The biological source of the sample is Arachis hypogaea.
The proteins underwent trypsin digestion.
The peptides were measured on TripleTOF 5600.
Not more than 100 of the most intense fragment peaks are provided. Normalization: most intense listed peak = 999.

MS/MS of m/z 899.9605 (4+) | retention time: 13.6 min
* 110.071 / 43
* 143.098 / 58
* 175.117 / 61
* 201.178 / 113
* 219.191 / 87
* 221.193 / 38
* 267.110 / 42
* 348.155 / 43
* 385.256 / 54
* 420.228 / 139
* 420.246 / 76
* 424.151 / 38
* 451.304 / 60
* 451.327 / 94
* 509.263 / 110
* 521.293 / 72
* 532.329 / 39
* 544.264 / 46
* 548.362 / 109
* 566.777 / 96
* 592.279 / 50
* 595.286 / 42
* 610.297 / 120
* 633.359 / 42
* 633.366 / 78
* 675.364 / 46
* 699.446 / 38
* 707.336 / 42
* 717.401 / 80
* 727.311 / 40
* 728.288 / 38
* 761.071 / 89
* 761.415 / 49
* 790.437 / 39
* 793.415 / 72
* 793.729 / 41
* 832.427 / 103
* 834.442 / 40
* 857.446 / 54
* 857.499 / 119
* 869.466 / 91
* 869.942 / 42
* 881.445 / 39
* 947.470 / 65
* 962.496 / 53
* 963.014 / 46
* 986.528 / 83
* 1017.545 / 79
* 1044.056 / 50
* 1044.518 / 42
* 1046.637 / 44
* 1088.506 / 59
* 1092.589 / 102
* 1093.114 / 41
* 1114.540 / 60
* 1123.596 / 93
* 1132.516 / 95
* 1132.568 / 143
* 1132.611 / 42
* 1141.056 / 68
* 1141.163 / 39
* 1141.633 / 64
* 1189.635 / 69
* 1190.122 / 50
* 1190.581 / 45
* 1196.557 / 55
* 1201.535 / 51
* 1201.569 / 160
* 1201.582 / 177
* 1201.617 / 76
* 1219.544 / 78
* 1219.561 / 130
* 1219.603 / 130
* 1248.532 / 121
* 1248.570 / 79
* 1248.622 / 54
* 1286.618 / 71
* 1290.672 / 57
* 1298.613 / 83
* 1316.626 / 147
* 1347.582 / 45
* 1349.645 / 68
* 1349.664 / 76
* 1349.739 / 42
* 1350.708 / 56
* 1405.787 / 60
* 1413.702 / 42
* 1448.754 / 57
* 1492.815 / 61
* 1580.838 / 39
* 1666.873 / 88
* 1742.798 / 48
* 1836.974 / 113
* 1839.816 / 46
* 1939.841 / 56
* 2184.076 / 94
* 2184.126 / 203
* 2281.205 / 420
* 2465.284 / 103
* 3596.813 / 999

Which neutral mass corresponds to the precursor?
Take the m/z, subtract 1.00728, multiply what remains by 4, and you get 3595.813 Da.

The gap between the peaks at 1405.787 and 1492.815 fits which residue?
Spacing 87.028 -> serine (S), residue mass 87.032.

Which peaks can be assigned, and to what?
175.117 y(1)
385.256 y(3)
532.329 y(10)++
1405.787 y(14)
1492.815 y(15)
790.437 y(16)++
1666.873 y(17)
869.466 y(18)++
1836.974 y(19)
1044.056 y(21)++
2184.126 y(22)
1092.589 y(22)++
2281.205 y(23)
761.071 y(23)+++
1189.635 y(24)++
793.415 y(24)+++
2465.284 y(25)
1290.672 y(26)++
633.359 b(3)
1017.545 b(7)
509.263 b(7)++
1132.568 b(8)
566.777 b(8)++
1219.603 b(9)
610.297 b(9)++
1316.626 b(10)
1413.702 b(11)
707.336 b(11)++
1114.540 b(8)-H2O
1201.569 b(9)-H2O
1298.613 b(10)-H2O
1742.798 b(14)-H2O
3596.813 prec
348.155 internal PYS

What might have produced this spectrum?
[iTRAQ8plex]-GRDTPADDSPPPYSVASSSPSASPVTGPARPIR [almost certain, 99%]

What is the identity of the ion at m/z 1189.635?
What appears at m/z 1189.635 is y(24)++, namely the last 24 residues (PPPYSVASSSPSASPVTGPARPIR), charge 2+.

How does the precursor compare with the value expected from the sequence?
That is an error of -1.2 ppm, since the calculated m/z is 899.9616.

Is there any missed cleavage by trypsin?
The peptide has 1, after R2.

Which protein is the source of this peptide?
GB1/RHD3-type G domain-containing protein (Ahy_A03g011504, A0A445DQX3), residues 8 to 40 (other genes whose proteins hold it: 1).